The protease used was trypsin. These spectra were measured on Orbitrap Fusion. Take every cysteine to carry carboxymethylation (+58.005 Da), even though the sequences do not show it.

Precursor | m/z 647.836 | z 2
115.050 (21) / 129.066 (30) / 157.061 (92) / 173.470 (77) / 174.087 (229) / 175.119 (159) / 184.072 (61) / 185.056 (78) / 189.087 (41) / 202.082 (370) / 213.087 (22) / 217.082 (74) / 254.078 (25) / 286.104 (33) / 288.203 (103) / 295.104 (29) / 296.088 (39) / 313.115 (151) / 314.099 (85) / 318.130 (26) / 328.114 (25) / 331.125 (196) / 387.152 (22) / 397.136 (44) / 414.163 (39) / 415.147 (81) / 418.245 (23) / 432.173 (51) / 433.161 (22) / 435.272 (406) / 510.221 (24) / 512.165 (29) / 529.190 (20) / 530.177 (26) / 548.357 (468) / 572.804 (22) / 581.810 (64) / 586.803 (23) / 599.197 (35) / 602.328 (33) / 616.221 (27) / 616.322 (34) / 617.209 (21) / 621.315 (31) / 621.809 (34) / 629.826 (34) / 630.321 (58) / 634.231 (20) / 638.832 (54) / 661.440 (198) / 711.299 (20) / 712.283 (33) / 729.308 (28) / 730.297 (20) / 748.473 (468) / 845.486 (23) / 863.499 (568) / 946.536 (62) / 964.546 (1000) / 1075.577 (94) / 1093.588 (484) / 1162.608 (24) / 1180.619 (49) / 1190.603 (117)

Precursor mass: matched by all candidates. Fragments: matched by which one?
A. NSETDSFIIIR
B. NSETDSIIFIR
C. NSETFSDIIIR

The answer is B. Tally of matched b and y ions: 12 for A, 14 for B and 9 for C.

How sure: high
Assigned peaks: 174.09: a2, 175.12: y1, 184.07: b2-H2O, 185.06: b2-NH3, 189.09: int. SE-CO, 202.08: b2, 217.08: int. SE, 288.20: y2, 313.12: b3-H2O, 314.10: b3-NH3, 318.13: int. SET, 331.13: b3, 414.16: b4-H2O, 415.15: b4-NH3, 418.25: y3-NH3, 432.17: b4, 435.27: y3, 529.19: b5-H2O, 530.18: b5-NH3, 548.36: y4, 581.81: y10-H2O++, 616.22: b6-H2O, 617.21: b6-NH3, 634.23: b6, 638.83: precursor-H2O++, 661.44: y5, 729.31: b7-H2O, 730.30: b7-NH3, 748.47: y6, 845.49: y7-H2O, 863.50: y7, 946.54: y8-H2O, 964.55: y8, 1075.58: y9-H2O, 1093.59: y9, 1162.61: y10-H2O, 1180.62: y10